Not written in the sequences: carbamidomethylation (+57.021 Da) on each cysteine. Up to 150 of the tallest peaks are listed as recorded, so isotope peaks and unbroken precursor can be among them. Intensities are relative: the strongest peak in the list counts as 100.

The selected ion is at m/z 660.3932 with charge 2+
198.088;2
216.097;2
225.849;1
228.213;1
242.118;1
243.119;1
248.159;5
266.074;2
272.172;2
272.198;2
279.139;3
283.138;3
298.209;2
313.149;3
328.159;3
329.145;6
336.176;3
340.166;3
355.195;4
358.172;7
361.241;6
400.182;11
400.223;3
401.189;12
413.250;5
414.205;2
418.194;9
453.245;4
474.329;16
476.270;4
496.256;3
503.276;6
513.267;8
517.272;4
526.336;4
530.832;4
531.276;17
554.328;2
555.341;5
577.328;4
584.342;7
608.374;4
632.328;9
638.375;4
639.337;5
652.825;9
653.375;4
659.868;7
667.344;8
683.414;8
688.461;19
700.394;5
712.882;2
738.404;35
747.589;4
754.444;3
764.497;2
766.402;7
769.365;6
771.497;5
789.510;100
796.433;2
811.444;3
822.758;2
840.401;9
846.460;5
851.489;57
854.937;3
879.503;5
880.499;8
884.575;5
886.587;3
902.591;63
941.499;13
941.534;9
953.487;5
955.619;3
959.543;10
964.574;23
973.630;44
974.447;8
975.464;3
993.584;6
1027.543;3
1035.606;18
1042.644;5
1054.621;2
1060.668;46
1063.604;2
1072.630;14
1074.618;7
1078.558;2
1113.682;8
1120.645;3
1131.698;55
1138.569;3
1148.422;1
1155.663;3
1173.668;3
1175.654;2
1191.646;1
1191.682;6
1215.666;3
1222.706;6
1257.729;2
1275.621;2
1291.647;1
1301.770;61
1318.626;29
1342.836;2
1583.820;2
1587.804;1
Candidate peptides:
1. STASALTK(hib)LLTK (prob. 0.90)
PTMs: hydroxyisobutyrylation on K8
Molecular formula: C58H106N14O20
Calculated monoisotopic mass: 1318.7708 Da
Error: +0.8 ppm
Intensity explained: 48%
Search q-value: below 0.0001
Source protein: E3 ubiquitin-protein ligase HUWE1 (Huwe1, Q7TMY8)
Species: Mus musculus
Precursor neutral mass: 1318.772 Da
Ion assignments:
y2: 248.159
y3: 361.241
y4: 474.329
y5: 688.461
y6: 789.510
y7: 902.591
y8: 973.630
y9: 1060.668
y9++: 530.832
y10: 1131.698
b5: 418.194
b6: 531.276
b7: 632.328
b8: 846.460
b9: 959.543
b10: 1072.630
b11: 1173.668
y6-H2O: 771.497
y7-H2O: 884.575
y8-H2O: 955.619
y9-H2O: 1042.644
y10-H2O: 1113.682
y11-NH3++: 608.374
b3-H2O: 242.118
b4-H2O: 329.145
b5-H2O: 400.182
b6-H2O: 513.267
b9-H2O: 941.534
b10-H2O: 1054.621
b11-H2O: 1155.663

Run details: Organism of origin: Mus musculus. Conditions of this sample: material: kidney. Proteolysis: trypsin. Spectra from timsTOF Pro. Peaks come from MaxQuant's processed lists, in which most multiply charged fragments are given as 1+.